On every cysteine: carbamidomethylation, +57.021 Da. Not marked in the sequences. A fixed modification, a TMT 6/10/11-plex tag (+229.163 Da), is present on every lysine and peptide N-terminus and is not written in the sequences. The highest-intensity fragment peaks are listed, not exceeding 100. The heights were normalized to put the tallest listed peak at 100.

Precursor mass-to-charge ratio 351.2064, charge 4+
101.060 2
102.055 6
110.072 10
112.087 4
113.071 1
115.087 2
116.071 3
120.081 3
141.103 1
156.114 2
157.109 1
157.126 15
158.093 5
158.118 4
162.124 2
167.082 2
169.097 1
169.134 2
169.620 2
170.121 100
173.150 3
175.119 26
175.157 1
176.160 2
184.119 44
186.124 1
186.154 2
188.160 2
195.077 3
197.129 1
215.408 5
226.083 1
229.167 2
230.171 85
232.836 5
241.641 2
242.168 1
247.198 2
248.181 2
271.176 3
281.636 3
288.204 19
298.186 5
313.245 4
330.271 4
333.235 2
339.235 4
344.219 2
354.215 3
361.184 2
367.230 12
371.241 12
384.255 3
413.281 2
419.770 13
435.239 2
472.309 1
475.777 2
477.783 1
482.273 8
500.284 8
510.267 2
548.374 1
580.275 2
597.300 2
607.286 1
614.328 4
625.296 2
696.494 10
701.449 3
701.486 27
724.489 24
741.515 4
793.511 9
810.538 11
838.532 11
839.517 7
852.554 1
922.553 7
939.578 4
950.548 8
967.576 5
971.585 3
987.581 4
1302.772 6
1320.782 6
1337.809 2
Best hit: HKNEM(+15.99)LR (confidence 99%)
PTMs: oxidation on M5 | Intensity explained: 53% | Bond coverage: 6 of 6 | Residues the ladder does not order: none
Matched peaks: 102.055 [immonium E], 110.072 [immonium H], 112.087 [immonium R-NH3], 157.109 [y1-H2O+], 158.093 [y1-NH3+], 175.119 [y1+], 184.119 [b1++], 230.171 [cleaved tag], 242.168 [b2+++], 271.176 [y2-NH3+], 288.204 [y2+], 339.235 [a1+], 367.230 [b1+], 371.241 [y3-CH4SO+], 419.770 [b3++], 435.239 [y3+], 475.777 [b4-NH3++], 500.284 [y4-CH4SO+], 614.328 [y5-CH4SO+], 696.494 [a2+], 724.489 [b2+], 810.538 [a3+], 838.532 [b3+], 939.578 [a4+], 950.548 [b4-NH3+], 967.576 [b4+], 971.585 [y6-CH4SO+]

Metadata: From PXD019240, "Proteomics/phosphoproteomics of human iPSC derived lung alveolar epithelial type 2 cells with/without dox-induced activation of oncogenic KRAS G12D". Sample organism: Homo sapiens. Conditions of this sample: strain: iPSC line with NKX2-1 GFP and SFTPC tdTomato reporters; material: iPSC-derived alveolar epithelial type 2 cells; genotype: doxycycline-inducible KRAS G12D in AAVS1; extract: whole proteome; tmt mix: doxycycline vs vehicle. The digestion used trypsin. The experiment used Q Exactive HF-X as its mass spectrometer. The peak lists were processed by MaxQuant, which moves fragments of known charge to their 1+ m/z.